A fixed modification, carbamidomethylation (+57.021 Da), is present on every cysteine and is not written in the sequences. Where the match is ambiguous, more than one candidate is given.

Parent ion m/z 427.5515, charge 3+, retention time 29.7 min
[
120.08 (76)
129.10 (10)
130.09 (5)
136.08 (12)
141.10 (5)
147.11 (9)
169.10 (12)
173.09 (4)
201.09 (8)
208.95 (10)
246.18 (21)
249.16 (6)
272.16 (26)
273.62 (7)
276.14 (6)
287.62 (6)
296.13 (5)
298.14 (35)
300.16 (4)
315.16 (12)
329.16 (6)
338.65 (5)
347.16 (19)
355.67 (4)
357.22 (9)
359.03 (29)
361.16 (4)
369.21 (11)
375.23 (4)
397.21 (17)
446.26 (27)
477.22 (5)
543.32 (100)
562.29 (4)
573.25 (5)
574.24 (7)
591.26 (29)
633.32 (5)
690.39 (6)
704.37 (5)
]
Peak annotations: 147.11 y1 +K, 246.18 y2 +V, 375.23 y3 +E, 446.26 y4 +A, 543.32 y5 +P, 272.16 y5++, 690.39 y6 +F, 276.14 b2 +M(+15.99)K, 477.22 b4 +NS, 591.26 b5 +N, 296.13 b5++, 129.10 y1-H2O, 130.09 y1-NH3, 357.22 y3-H2O, 573.25 b5-H2O, 287.62 b5-NH3++, 361.16 b6-NH3++, 141.10 internal PA-CO, 169.10 internal PA, 173.09 internal AE-CO, 201.09 internal AE, 298.14 internal PAE, 300.16 internal AEV, 397.21 internal PAEV, 120.08 imm. F
Top hit: M(+15.99)KNSNFPAEVK 0.99
Chemical formula: C55H89N15O18S | Calculated monoisotopic mass: 1279.6231 Da | Precursor mass error: +7.5 ppm | Backbone bonds with an ion: 8 of 10 | Protein: Dedicator of cytokinesis protein 10 (DOCK10, Q96BY6) | Position in protein: 1645-1655 | Protein's organism: Homo sapiens | Neutral mass: 1279.633 Da

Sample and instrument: The sample material stems from Homo sapiens. Frag. method: HCD.